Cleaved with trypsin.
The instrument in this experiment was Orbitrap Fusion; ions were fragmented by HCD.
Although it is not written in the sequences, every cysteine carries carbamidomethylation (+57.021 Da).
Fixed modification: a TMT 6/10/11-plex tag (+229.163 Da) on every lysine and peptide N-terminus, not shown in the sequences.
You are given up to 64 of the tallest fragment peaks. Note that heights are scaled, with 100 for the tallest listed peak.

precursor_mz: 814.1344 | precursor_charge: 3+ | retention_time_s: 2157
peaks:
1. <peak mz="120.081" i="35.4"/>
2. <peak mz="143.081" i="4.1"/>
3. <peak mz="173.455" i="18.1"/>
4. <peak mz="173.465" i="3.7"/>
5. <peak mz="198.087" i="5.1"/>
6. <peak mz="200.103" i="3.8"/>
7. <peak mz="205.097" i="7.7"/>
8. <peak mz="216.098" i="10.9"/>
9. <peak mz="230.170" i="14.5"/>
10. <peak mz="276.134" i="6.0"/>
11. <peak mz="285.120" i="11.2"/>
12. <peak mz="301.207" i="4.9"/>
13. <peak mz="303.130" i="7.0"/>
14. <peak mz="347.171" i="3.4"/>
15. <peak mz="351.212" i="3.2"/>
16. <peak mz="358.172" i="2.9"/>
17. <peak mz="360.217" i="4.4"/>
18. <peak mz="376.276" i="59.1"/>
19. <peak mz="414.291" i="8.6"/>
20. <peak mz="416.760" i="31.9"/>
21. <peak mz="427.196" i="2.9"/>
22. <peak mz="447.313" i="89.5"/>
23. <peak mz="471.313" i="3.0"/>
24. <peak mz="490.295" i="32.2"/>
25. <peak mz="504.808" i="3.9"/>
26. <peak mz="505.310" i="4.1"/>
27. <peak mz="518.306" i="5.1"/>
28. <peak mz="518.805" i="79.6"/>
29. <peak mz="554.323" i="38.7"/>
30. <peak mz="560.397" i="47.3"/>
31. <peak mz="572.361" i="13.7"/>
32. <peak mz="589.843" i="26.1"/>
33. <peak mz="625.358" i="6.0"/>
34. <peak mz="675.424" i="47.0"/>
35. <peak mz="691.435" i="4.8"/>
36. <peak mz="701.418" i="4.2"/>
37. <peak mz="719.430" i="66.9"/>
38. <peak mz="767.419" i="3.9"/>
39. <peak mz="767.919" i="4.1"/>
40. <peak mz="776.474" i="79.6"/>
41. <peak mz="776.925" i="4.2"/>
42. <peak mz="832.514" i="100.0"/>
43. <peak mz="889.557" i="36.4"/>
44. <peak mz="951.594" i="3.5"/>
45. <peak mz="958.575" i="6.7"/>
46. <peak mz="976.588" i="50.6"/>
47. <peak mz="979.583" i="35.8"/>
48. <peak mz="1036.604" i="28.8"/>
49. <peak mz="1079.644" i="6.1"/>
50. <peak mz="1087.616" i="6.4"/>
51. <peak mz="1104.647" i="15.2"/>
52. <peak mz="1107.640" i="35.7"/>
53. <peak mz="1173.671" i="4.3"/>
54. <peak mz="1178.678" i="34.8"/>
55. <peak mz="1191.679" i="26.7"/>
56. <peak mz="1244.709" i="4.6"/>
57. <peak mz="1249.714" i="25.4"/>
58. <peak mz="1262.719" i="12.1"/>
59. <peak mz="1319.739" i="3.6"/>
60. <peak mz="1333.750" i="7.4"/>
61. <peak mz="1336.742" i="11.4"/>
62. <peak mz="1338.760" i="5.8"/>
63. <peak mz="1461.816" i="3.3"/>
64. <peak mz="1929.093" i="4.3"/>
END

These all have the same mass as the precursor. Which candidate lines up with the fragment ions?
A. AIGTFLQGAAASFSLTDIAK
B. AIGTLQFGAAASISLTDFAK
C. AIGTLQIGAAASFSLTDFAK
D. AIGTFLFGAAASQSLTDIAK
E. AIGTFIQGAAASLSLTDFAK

AIGTFLFGAAASQSLTDIAK (D).

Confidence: 99%
Ions assigned: 832.514 is b6; 447.313 is y2; 776.474 is y5; 719.430 is b5; 376.276 is y1; 976.588 is y7; 560.397 is y3; 675.424 is y4; 889.557 is y6; 979.583 is b7; 1107.640 is b9; 120.081 is immonium F; 1178.678 is b10; 1036.604 is b8; 1191.679 is y9; 1249.714 is b11; 1104.647 is y8; 230.170 is tag ion; 572.361 is b4; 1262.719 is y10; 1336.742 is b12; 285.120 is internal SQS-H2O; 216.098 is internal SQ; 414.291 is b2; 205.097 is internal FG; 1333.750 is y11; 303.130 is internal SQS; 958.575 is y7-H2O; 1087.616 is y8-NH3; 1079.644 is a9; 276.134 is internal FGA; 198.087 is internal SQ-H2O; 301.207 is b1; 691.435 is a5; 1244.709 is y10-H2O; 1173.671 is y9-H2O; 701.418 is b5-H2O; 143.081 is internal AA; 200.103 is internal GAA; 951.594 is a7; 347.171 is internal FGAA; 1461.816 is y13; 471.313 is b3; 358.172 is internal AASQ